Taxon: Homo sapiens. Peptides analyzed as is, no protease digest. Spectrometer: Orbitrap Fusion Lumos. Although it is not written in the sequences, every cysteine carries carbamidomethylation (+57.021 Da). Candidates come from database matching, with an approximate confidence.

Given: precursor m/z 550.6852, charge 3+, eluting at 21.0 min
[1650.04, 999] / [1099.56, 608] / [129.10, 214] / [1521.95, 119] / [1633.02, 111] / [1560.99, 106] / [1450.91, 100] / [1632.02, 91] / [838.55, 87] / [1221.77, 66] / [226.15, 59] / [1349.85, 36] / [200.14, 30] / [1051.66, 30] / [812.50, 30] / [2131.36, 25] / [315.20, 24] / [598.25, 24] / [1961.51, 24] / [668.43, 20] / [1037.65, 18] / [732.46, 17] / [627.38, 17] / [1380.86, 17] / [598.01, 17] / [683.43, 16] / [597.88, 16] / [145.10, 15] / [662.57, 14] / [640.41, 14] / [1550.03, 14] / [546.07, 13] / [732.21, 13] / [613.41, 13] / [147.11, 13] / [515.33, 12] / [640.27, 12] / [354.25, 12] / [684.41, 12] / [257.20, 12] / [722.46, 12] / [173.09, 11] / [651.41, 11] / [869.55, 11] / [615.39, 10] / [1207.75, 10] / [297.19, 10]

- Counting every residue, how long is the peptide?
  Residues: 16.

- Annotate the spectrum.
  315.20: y3 +PKA
613.41: y6 +AVK
838.55: y8 +PK
1221.77: y12
1349.85: y13 +K
1450.91: y14 +T
1521.95: y15 +A
200.14: b2 +KA
684.41: b7
812.50: b8 +K
1037.65: b10 +PK
1207.75: b12 +AV
668.43: b13^2 +K
1560.99: b15 +PK
297.19: y3-H2O
1650.04: precursor
354.25: KPK internal

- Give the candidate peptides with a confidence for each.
  KATKSPAKPKAVKPKA
Probability: 99%
Runners-up: nothing close

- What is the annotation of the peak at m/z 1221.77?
  m/z 1221.77 is labelled y12, which refers to the last 12 residues (SPAKPKAVKPKA), charge 1+.